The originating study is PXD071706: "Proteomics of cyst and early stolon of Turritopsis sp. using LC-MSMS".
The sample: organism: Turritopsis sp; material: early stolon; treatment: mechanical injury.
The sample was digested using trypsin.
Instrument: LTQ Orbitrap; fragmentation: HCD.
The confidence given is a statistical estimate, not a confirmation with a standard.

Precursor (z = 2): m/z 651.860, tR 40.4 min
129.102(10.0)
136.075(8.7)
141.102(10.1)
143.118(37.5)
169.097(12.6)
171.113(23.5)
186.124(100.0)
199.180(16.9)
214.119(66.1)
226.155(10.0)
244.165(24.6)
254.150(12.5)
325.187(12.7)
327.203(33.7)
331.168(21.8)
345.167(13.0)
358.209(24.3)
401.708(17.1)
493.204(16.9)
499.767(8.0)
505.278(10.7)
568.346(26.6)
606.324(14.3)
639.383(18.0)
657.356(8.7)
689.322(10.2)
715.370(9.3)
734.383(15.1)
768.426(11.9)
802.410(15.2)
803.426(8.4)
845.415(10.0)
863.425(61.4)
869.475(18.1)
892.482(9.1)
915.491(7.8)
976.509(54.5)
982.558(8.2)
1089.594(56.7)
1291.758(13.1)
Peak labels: none made
Assignment: none found